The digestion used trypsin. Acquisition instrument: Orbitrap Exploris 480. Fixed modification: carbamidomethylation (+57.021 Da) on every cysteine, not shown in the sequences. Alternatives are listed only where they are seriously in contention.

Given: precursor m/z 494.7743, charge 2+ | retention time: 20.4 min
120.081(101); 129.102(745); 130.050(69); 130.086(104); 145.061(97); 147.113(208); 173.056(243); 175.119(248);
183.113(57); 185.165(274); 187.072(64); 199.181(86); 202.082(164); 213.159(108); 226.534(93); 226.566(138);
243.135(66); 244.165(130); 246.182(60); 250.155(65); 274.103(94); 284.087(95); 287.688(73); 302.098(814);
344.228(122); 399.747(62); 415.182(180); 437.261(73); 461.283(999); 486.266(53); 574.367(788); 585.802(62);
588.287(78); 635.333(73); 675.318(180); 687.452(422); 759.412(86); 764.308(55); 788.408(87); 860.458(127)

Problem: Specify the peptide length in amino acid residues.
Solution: Residues: 9.

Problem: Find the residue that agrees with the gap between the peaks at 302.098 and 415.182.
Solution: The residue matching the gap of 113.084 is leucine or isoleucine (L/I), residue mass 113.084.

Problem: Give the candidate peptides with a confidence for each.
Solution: DGELIGTKR
Reliability: confident

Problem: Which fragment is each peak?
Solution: 175.119: y1+ +R, 461.283: y4+ +GTK, 574.367: y5+ +I, 287.688: y5++, 687.452: y6+ +L, 344.228: y6++, 437.261: y8++ +GE, 173.056: b2+ +DG, 302.098: b3+ +E, 415.182: b4+ +L, 399.747: y7-H2O++, 284.087: b3-H2O+, 145.061: a2+, 274.103: a3+, 486.266: precursor-NH3++, 187.072: internal GE, 243.135: internal EL

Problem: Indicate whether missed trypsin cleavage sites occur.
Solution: 1, after K8.

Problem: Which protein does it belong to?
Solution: Monosaccharide ABC transporter ATP-binding protein, CUT2 family (Ferpe_0156, H9U9W6), residues 214 to 222.

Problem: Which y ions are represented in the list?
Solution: y1, y4, y5, y6 and y8.

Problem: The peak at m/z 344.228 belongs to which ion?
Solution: What appears at m/z 344.228 is y6++, namely the last 6 residues (LIGTKR), charge 2+.